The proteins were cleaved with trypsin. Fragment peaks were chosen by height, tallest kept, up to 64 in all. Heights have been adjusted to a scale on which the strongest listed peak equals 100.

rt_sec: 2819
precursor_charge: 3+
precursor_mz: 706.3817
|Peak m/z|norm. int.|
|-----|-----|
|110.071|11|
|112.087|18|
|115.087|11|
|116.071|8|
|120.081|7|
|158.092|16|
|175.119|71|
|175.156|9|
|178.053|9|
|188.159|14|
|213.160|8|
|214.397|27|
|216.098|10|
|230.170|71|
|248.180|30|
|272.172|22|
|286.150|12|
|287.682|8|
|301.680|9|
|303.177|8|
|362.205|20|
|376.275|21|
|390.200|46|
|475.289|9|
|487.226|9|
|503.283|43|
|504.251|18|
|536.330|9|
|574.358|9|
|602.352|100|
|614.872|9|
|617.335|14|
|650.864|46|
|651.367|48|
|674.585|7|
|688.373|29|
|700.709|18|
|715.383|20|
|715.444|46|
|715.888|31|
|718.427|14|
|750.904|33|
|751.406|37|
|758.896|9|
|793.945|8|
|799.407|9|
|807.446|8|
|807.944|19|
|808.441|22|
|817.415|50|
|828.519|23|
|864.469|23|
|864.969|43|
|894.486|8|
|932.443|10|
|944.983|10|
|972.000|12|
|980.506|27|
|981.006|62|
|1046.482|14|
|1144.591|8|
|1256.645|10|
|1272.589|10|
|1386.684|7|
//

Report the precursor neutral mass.
The value is 2116.123 Da, the product of (m/z − 1.00728) and 3.

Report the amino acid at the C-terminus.
R, that is, arginine.

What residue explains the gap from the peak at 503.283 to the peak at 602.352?
The peaks are 99.069 apart, matching valine (V) with residue mass 99.068.

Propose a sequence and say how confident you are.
{"[+229.1629]-C[+57.0215]LVILSRNDEALNSQR": 0.99}

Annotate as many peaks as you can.
y1+ (175.12), y2+ (303.18), y4+ (504.25), y5+ (617.34), y6+ (688.37), y7+ (817.42), y8+ (932.44), y9+ (1046.48), b1+ (390.20), b2+ (503.28), b3+ (602.35), b5+ (828.52), b7++ (536.33), b9++ (650.86), b10++ (715.38), b11++ (750.90), b12++ (807.45), b13++ (864.47), y1-NH3+ (158.09), y2-NH3+ (286.15), y4-NH3+ (487.23), y7-H2O+ (799.41), y11-NH3+ (1272.59), a1+ (362.21), a2+ (475.29), a3+ (574.36), parent-NH3+++ (700.71), internal-LV (213.16), internal-SQ (216.10), Imm-R-NH3 (112.09), tag ion (230.17), b9++ isotope (651.37), b10++ isotope (715.89), b11++ isotope (751.41), b13++ isotope (864.97)

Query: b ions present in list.
b1, b2, b3, b5, b7, b9, b10, b11, b12 and b13.

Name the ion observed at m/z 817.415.
m/z 817.415 corresponds to y7+, i.e. the last 7 residues (EALNSQR), charge 1+.

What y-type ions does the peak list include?
y1, y2, y4, y5, y6, y7, y8 and y9.

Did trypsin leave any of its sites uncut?
Cleavage did not occur after R7; the total is 1.